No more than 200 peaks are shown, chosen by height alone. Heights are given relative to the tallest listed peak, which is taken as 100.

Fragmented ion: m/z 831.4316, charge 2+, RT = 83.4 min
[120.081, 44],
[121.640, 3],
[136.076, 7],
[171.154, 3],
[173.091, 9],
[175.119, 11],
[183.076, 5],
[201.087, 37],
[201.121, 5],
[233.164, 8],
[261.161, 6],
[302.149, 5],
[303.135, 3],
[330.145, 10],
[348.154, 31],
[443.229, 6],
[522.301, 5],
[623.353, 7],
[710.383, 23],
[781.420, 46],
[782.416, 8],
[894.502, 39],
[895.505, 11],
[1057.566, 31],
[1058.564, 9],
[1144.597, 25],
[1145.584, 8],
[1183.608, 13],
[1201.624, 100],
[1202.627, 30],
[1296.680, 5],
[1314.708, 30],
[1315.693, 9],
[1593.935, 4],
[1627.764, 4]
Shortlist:
  EAFLGSYLASTFSLR [confident]
Chemical formula: C77H116N18O23
Mass error: +1.5 ppm
Explained intensity: 92%
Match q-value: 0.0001
From protein: 60S ribosomal protein L6 (ASPBRDRAFT_64478, A0A1L9UQ94)
Position in protein: 178-192
Order taken from the database: E1-A2, F12-L14
Annotation:
- y1, 175.119
- y4, 522.301
- y5, 623.353
- y6, 710.383
- y7, 781.420
- y8, 894.502
- y9, 1057.566
- y10, 1144.597
- y11, 1201.624
- y12, 1314.708
- b2, 201.087
- b3, 348.154
- y11-18, 1183.608
- b2-18, 183.076
- b3-18, 330.145
- b4-18, 443.229
- a2, 173.091
- internal SL, 201.121
- internal FL-28, 233.164
- internal FL, 261.161
- F immonium, 120.081
- Y immonium, 136.076
- y7 M+1, 782.416
- y8 M+1, 895.505
- y9 M+1, 1058.564
- y11 M+1, 1202.627

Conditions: Sampled organism(s): Aspergillus brasiliensis CBS 101740. The digesting enzyme was trypsin. These spectra were measured on Q Exactive HF.